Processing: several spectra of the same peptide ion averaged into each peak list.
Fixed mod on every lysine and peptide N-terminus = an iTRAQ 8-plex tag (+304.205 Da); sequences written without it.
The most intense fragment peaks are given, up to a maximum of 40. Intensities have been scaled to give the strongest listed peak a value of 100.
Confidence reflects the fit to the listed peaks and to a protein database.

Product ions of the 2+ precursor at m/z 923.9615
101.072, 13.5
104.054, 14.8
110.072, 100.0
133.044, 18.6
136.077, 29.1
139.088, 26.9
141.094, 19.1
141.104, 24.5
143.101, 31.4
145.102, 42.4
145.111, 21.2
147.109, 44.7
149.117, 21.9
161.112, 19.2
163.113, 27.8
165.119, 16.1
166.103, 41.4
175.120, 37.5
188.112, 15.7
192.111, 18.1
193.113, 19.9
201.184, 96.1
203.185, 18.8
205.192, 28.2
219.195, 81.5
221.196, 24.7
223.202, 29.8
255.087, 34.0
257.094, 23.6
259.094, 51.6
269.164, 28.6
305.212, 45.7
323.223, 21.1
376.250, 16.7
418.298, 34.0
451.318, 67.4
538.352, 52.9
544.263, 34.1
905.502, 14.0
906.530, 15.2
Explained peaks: 269.164 is y2, 418.298 is b1, 905.502 is b5, 101.072 is Imm-Q, 104.054 is Imm-M, 110.072 is Imm-H, 305.212 is tag ion
First choice: ITEQEAQEMVDHL (90%)
Modified residues: only the fixed ones
Calculated mass: 1845.9085 Da
From protein: Formate acetyltransferase 1 (pflB, P09373)
Species: Escherichia coli
Order taken from the database: T2-E5, A6-D11, H12-L13

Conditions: The material is from Escherichia coli. Ion dissociation was performed by HCD.